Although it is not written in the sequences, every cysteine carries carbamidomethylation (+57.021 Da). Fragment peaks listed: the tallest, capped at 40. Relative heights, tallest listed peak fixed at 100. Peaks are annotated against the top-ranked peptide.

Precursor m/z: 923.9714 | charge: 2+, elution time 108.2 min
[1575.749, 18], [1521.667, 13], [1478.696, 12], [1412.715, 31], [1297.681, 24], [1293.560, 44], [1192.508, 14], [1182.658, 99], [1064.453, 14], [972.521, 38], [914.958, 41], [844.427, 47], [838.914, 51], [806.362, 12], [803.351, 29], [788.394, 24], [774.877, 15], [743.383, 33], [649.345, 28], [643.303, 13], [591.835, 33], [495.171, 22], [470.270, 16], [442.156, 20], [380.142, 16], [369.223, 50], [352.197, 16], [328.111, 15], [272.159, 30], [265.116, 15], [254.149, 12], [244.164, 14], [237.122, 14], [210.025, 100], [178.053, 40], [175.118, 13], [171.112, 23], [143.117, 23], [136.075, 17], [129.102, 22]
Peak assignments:
- y1 +R, 175.118
- y3 +PP, 369.223
- y4 +T, 470.270
- y6 +SW, 743.383
- y7 +T, 844.427
- y8 +K, 972.521
- y10 +PI, 1182.658
- y10(2+), 591.835
- y11 +D, 1297.681
- y11(2+), 649.345
- y12 +D, 1412.715
- y14(2+) +TY, 838.914
- b2 +GI, 171.112
- b3 +T, 272.159
- b14, 1575.749
- y3-NH3, 352.197
- b3-H2O, 254.149
- a2, 143.117
- a3, 244.164
- precursor-H2O(2+), 914.958
- TY-CO internal, 237.122
- TY internal, 265.116
- DDP internal, 328.111
- TYD internal, 380.142
- TYDD internal, 495.171
- imm. Y, 136.075
Best candidate: GITYDDPIKTSWTPPR 99%
Molecular formula: C84H127N21O26
Calculated mass: 1845.9261 Da
Error: +1.2 ppm
Bonds covered: 12 of 15
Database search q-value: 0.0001
Measured neutral mass: 1845.928 Da
Order not shown by the fragments: G1-I2, P7-I8, S11-W12
Another precursor seems to contribute: NPDDITQEEYGEFYK, 2+, precursor 924.40. Ions: b4 442.156, y5 643.303, y8 1064.453, y9 1192.508, y10 1293.560, y12 1521.667

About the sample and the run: Organisms in this study: Homo sapiens and Mus musculus. Digestion protease: trypsin. Instrument used: Q Exactive.